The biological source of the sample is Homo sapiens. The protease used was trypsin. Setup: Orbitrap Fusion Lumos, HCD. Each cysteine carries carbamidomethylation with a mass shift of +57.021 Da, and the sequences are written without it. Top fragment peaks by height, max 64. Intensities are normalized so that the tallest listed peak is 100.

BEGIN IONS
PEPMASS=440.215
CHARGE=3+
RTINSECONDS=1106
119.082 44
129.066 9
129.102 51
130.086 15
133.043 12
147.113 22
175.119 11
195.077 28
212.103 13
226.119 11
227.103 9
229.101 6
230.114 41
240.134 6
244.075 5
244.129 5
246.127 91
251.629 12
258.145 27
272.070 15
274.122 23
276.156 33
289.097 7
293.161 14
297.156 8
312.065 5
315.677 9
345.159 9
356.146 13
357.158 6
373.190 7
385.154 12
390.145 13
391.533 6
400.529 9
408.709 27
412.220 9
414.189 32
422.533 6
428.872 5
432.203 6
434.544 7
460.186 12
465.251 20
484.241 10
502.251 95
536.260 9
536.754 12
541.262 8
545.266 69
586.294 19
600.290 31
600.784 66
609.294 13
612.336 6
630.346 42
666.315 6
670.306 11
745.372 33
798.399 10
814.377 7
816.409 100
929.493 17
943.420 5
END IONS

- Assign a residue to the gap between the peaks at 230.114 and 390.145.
  Measured gap 160.031 versus residue mass 160.031: a match to cysteine (C) with carbamidomethylation.

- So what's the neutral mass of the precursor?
  The expression (m/z − 1.00728) × 3 evaluates to 1317.623 Da.

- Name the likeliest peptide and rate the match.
  TQCIADKPEEK
Posterior probability: 0.99

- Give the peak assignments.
  147.11 y1
276.16 y2
502.25 y4
251.63 y4++
630.35 y5
315.68 y5++
745.37 y6
373.19 y6++
816.41 y7
408.71 y7++
929.49 y8
465.25 y8++
545.27 y9++
609.29 y10++
230.11 b2
390.15 b3
129.10 y1-H2O
130.09 y1-NH3
258.15 y2-H2O
484.24 y4-H2O
612.34 y5-H2O
798.40 y7-H2O
536.26 y9-H2O++
536.75 y9-NH3++
600.29 y10-H2O++
600.78 y10-NH3++
212.10 b2-H2O
434.54 precursor-NH3+++
227.10 internal PE
244.13 internal DK
246.13 internal CI-CO
274.12 internal CI
289.10 internal QC
345.16 internal CIA
356.15 internal PEE
412.22 internal ADKP
460.19 internal CIAD
133.04 imm. C(cam)

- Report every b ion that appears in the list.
  b2 and b3.

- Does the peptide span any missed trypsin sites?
  Zero missed sites.